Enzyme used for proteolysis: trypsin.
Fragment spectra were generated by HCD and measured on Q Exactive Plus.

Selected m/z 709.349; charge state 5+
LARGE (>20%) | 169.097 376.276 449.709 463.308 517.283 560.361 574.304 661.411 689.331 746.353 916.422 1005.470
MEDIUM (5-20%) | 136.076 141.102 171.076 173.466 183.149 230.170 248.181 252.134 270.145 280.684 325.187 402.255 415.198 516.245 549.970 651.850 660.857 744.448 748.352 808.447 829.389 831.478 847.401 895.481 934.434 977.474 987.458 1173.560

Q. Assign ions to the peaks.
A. [(136.076, "imm Y"), (141.102, "int AP-28"), (169.097, "int AP"), (230.170, "cleaved tag"), (252.134, "int PAT-18"), (270.145, "int PAT"), (280.684, "y3^2"), (325.187, "int PLN"), (376.276, "y1"), (402.255, "b2"), (463.308, "y2"), (517.283, "b3"), (560.361, "y3"), (574.304, "b4"), (651.850, "y10-18^2"), (660.857, "y10^2"), (661.411, "y4"), (689.331, "b5"), (744.448, "y5-64"), (746.353, "b6"), (808.447, "y5"), (829.389, "b7-18"), (831.478, "y6-64"), (847.401, "b7"), (895.481, "y6"), (916.422, "b8-18"), (934.434, "b8"), (977.474, "a9"), (987.458, "b9-18"), (1005.470, "b9"), (1173.560, "b11")]

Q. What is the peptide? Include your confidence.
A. [+229.1629]-TAN[+0.9840]GN[+0.9840]GTSAPAPATYTVDSNTPLNTSM[+15.9949]TPSK[+229.1629]
Confidence in the match: 98%
Runners-up: -

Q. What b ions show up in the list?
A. b2, b3, b4, b5, b6, b7, b8, b9 and b11.

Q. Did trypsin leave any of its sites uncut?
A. No.